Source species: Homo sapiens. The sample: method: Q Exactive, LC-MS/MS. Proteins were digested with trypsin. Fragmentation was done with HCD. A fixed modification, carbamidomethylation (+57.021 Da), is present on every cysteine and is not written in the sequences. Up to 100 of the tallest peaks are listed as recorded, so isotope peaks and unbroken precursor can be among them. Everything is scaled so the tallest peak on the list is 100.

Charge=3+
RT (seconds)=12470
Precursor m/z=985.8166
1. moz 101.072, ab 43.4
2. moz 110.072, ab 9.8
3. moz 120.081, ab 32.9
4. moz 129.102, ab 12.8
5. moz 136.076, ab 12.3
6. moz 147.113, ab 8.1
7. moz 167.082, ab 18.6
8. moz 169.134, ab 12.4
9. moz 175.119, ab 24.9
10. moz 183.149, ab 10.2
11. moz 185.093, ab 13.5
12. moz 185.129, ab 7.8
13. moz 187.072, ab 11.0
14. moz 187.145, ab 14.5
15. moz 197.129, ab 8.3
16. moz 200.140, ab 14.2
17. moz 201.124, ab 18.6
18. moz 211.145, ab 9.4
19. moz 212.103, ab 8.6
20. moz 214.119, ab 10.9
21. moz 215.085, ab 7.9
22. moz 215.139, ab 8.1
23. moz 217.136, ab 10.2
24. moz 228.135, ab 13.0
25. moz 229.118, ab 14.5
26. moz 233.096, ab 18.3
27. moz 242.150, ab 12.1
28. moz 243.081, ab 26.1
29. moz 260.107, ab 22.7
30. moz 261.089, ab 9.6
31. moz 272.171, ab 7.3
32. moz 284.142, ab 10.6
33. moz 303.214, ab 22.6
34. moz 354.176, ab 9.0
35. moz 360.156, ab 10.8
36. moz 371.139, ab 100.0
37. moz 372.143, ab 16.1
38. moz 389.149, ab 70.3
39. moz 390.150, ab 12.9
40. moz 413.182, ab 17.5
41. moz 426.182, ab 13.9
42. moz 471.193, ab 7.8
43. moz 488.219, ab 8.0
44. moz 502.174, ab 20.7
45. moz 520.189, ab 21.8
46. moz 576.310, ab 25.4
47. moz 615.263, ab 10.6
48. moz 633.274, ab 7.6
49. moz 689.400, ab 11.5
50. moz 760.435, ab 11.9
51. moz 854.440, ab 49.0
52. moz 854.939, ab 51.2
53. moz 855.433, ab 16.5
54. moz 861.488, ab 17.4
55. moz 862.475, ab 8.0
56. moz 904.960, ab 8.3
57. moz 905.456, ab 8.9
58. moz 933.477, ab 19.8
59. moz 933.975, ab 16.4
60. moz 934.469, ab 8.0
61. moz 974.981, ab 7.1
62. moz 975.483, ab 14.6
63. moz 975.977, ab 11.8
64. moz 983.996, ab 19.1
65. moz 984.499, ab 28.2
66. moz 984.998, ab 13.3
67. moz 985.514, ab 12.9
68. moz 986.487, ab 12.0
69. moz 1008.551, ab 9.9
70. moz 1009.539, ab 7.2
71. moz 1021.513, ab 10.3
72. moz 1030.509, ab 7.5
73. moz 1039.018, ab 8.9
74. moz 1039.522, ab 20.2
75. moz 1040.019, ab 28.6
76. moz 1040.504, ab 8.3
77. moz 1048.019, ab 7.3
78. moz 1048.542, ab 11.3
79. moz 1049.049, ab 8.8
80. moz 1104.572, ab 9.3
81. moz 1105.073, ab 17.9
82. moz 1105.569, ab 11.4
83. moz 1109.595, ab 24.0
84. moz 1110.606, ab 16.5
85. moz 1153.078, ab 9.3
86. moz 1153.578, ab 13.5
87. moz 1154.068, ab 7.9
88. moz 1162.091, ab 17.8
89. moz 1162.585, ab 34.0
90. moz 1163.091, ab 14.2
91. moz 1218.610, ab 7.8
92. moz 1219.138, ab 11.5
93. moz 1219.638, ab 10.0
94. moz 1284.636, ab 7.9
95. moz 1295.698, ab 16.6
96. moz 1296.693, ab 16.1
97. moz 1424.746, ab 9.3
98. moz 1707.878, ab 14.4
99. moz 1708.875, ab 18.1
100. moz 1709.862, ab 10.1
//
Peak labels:
147.113 → y1+ +K
303.214 → y2+ +R
576.310 → y5+ +GTD
689.400 → y6+ +L
760.435 → y7+ +A
861.488 → y8+ +T
1008.551 → y9+ +F
1109.595 → y10+ +T
1295.698 → y12+ +SV
1424.746 → y13+ +E
1707.878 → y15+ +PW
854.440 → y15++
904.960 → y16++ +T
933.477 → y17++ +G
983.996 → y18++ +T
1048.019 → y19++ +Q
1104.572 → y20++ +L
1162.091 → y21++ +D
1218.610 → y22++ +I
261.089 → b2+ +EM
389.149 → b3+ +Q
520.189 → b4+ +M
633.274 → b5+ +I
129.102 → y1-H2O+
974.981 → y18-H2O++
975.483 → y18-NH3++
1039.018 → y19-H2O++
1039.522 → y19-NH3++
1153.078 → y21-H2O++
243.081 → b2-H2O+
371.139 → b3-H2O+
502.174 → b4-H2O+
615.263 → b5-H2O+
233.096 → a2+
185.129 → AL internal
201.124 → VT internal
229.118 → ID internal
242.150 → LQ internal
260.107 → MQ internal
284.142 → PW internal
360.156 → MID internal
413.182 → PWE internal
488.219 → QMID internal
101.072 → Q immonium
120.081 → F immonium
372.143 → b3-H2O+ iso1
390.150 → b3+ iso1
854.939 → y15++ iso1
855.433 → y15++ iso2
905.456 → y16++ iso1
933.975 → y17++ iso1
934.469 → y17++ iso2
975.977 → y18-NH3++ iso1
984.499 → y18++ iso1
984.998 → y18++ iso2
1040.019 → y19-NH3++ iso1
1105.073 → y20++ iso1
1105.569 → y20++ iso2
1110.606 → y10+ iso1
1153.578 → y21-H2O++ iso1
1162.585 → y21++ iso1
1163.091 → y21++ iso2
1296.693 → y12+ iso1
1708.875 → y15+ iso1
Rank 1: EMQMIDLQTGTPWESVTFTALGTDRK [confident]
Elemental formula: C128H203N33O43S2; Error: +4.3 ppm; Bond coverage: 20 of 25; Protein: Mitochondrial chaperone BCS1 (BCS1L, Q9Y276); Precursor neutral mass: 2954.428 Da